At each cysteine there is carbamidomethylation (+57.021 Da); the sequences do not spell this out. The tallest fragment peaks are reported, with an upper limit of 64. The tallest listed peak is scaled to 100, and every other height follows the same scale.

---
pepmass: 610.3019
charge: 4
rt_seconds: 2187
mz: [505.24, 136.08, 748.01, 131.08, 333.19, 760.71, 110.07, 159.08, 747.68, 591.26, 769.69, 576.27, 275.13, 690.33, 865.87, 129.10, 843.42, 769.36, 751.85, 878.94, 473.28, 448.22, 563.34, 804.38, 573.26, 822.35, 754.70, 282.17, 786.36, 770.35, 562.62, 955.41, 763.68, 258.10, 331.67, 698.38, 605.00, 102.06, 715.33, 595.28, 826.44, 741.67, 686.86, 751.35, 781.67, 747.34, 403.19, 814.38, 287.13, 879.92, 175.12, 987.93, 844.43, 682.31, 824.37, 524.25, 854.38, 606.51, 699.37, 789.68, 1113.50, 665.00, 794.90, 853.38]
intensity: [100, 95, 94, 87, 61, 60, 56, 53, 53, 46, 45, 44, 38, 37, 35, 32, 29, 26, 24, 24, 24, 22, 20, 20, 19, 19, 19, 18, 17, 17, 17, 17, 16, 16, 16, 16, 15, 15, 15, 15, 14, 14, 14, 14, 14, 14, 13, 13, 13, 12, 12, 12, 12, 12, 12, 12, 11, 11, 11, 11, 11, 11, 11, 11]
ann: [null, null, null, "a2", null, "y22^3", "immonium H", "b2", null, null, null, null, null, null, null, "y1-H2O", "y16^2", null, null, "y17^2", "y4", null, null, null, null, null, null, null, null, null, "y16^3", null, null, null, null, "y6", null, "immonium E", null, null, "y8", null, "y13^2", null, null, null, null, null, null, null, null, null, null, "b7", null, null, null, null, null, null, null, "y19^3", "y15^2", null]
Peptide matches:
1) SADATHVAPSETTSEKGAPQPTQK: fairly high
Modified residues: none; Molecular formula: C101H164N30O40; Monoisotopic mass: 2437.1721 Da; Share of listed intensity explained: 28%; Bond coverage: 9 of 23; Precursor neutral mass: 2437.178 Da; Order taken from the database: S1-A2, D3-T5, H6-V7, S10-E11, T12-K16, G17-A18, P19-Q20, P21-K24
Probably mixed in: HHGTTGVNPGIDTHNQQHGTTGGYAGDTGR (5+), giving 175.12 y1; 275.13 b2; 333.19 y3; 448.22 y4; 505.24 y5; 576.27 y6; 591.26 b6; 690.33 b7; 804.38 b8; 853.38 y9

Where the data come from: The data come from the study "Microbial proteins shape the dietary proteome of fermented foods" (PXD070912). Metaproteomic survey of 17 fermented foods, each analysed in triplicate, to measure how much microbial protein contributes to the food proteome. This subset holds three tempeh runs. Sample details: material: tempeh; extract: SDS lysate, S-Trap tryptic peptides. The peptides come from proteins digested with trypsin. Acquisition details: instrument Orbitrap Exploris 480, fragmentation HCD.